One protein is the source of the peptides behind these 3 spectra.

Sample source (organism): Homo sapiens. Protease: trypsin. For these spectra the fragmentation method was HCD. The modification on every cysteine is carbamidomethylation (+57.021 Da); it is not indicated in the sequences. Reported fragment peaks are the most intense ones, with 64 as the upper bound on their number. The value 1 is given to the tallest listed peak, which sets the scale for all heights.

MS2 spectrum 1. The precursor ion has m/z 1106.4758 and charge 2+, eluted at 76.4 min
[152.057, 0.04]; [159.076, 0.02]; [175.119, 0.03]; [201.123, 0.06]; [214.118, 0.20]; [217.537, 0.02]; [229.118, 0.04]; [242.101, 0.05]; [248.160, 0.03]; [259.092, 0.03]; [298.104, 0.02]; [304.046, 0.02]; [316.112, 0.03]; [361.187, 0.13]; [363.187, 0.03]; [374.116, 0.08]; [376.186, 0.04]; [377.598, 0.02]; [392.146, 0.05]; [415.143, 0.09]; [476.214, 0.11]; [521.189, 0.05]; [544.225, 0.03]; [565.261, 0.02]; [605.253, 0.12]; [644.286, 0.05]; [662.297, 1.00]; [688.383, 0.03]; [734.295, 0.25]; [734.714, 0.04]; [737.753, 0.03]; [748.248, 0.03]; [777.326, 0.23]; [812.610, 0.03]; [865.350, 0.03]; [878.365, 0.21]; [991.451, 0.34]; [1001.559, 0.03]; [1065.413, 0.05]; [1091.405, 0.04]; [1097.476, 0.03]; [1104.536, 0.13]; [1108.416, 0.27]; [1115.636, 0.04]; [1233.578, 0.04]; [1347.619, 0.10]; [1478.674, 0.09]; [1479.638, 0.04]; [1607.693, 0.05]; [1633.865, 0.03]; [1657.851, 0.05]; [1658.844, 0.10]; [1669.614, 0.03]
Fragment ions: y2 at 248.16; y3 at 363.19; y6 at 662.30; y7 at 777.33; y8 at 878.37; y9 at 991.45; y10 at 1104.54; y11 at 1233.58; y12 at 1347.62; y13 at 1478.67; y14 at 1607.69; b2 at 214.12; b3 at 361.19; b4 at 476.21; b5 at 605.25; b6 at 734.30; b7 at 865.35; b9 at 1108.42; y6-H2O at 644.29; b9-NH3 at 1091.41; precursor-H2O 2+ at 1097.48; int. EE at 259.09; int. DEE at 374.12; int. LFD at 376.19; int. FDE at 392.15; int. DPSD at 415.14; int. FDEE at 521.19
Best hit: [+43.0058]-GLFDEEMNEILTDPSDDTK 90%

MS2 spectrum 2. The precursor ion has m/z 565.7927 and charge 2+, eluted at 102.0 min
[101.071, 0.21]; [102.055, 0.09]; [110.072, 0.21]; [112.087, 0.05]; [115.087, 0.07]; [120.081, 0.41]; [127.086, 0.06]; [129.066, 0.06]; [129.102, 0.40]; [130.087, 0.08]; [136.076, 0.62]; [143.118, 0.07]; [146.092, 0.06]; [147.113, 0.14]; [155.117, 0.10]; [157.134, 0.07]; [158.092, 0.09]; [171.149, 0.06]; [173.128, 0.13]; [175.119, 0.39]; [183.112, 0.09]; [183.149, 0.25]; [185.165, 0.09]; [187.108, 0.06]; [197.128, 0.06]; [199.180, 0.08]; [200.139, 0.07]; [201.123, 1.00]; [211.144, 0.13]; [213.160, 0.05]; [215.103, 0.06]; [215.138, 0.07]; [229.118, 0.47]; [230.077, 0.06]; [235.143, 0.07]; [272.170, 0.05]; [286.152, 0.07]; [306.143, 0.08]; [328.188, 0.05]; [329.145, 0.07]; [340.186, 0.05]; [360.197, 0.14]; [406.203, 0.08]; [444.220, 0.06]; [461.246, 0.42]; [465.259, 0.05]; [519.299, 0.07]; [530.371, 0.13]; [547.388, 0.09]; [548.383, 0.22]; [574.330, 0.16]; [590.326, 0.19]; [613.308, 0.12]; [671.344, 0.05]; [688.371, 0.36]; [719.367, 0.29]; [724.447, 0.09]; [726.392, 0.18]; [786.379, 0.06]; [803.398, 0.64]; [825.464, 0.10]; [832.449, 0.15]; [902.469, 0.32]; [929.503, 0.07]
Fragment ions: y1 at 175.12; y3 at 360.20; y4 at 461.25; y5 at 574.33; y6 at 688.37; y7 at 803.40; y8 at 902.47; b2 at 229.12; b3 at 328.19; y1-NH3 at 158.09; y2-NH3 at 286.15; y4-NH3 at 444.22; y6-NH3 at 671.34; y7-NH3 at 786.38; a2 at 201.12; int. LV-CO at 185.17; int. VD-CO at 187.11; int. IT-H2O at 197.13; int. LV at 213.16; int. VD at 215.10; int. IT at 215.14; int. DN at 230.08; int. VDN at 329.15; imm(Q) at 101.07; imm(R-NH3) at 112.09
Best hit: N[+0.9840]LVDNITGQR 99%
Probable second peptide in the scan: LSPLEALSSGR (2+, m/z 565.32): y4 at 406.20; y6 at 590.33; y7 at 719.37; y8 at 832.45; y9 at 929.50

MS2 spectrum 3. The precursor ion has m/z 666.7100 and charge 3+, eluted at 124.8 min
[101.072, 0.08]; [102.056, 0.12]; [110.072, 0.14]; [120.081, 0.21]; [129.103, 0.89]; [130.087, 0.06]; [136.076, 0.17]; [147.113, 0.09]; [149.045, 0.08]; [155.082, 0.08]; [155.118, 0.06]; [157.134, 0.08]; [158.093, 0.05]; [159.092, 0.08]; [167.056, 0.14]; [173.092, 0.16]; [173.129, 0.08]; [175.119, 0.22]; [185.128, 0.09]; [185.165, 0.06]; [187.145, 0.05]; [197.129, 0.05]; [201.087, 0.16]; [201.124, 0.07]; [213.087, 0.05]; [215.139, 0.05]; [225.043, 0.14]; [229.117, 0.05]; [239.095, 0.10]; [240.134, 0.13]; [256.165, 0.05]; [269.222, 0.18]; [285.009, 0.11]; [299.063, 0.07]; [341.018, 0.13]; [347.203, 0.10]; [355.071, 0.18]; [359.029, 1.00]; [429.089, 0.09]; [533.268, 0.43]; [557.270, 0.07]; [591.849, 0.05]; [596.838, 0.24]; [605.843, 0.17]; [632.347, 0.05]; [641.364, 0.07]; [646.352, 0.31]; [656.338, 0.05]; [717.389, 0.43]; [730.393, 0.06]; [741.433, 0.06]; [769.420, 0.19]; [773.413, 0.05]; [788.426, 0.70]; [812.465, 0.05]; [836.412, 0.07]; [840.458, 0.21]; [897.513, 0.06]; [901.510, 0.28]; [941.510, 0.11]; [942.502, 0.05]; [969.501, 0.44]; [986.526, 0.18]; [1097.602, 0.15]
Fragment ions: y1 at 175.12; y3 at 347.20; y5 at 533.27; y6 at 646.35; y7 at 717.39; y8 at 788.43; y9 at 901.51; b2 at 201.09; b5 at 557.27; b6 at 656.34; b7 at 769.42; b8 at 840.46; b9 at 969.50; b10 at 1097.60; b11 2+ at 605.84; b12 2+ at 641.36; y1-NH3 at 158.09; b11-H2O 2+ at 596.84; a2 at 173.09; a8 at 812.47; a9 at 941.51; int. LA-CO at 157.13; int. LA at 185.13; int. LAA at 256.17; imm(E) at 102.06
Best hit: AEAERVLAEKLAAIGEATR 90%

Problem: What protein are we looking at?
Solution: Plectin (PLEC, Q15149).